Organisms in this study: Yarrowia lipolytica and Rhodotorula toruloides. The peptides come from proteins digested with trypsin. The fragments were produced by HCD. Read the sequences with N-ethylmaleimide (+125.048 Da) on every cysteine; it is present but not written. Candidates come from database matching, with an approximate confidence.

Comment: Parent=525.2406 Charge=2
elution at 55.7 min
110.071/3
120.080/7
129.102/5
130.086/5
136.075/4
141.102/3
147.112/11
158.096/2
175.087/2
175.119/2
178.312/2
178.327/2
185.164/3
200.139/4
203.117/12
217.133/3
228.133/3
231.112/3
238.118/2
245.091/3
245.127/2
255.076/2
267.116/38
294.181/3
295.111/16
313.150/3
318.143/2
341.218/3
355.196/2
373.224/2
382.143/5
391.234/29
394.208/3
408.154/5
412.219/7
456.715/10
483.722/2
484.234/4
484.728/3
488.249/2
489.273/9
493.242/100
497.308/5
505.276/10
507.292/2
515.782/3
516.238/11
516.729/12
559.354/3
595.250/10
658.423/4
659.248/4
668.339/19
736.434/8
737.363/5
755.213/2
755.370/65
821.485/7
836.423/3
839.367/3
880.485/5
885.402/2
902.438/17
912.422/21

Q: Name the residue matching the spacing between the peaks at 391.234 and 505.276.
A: Delta = 114.042; match: asparagine (N) (residue mass 114.043).

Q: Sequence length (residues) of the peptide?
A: Its length is 8 residues.

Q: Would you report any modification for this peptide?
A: Yes. Modification entry: oxidation on M1.

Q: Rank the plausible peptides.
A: M[Oxidation]FSYNPFK (0.99)

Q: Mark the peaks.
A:
147.112	y(1)
294.181	y(2)
391.234	y(3)
505.276	y(4)
668.339	y(5)
755.370	y(6)
902.438	y(7)
295.111	b(2)
382.143	b(3)
659.248	b(5)
129.102	y(1)-H2O
130.086	y(1)-NH3
373.224	y(3)-H2O
488.249	y(4)-NH3
737.363	y(6)-H2O
231.112	b(2)-CH4SO
318.143	b(3)-CH4SO
595.250	b(5)-CH4SO
839.367	b(7)-CH4SO
267.116	a(2)
493.242	p-CH4SO(2+)
516.238	p-H2O(2+)
516.729	p-NH3(2+)
217.133	PF-CO internal
245.127	PF internal
120.080	Imm-F
136.075	Imm-Y

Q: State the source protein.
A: Threonine--tRNA ligase, cytoplasmic (AAT19DRAFT_15848, A0A2T0A512, Rhodotorula toruloides), residues 276 to 283; number of other genes with the same peptide: 3.

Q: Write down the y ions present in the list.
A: y1, y2, y3, y4, y5, y6 and y7.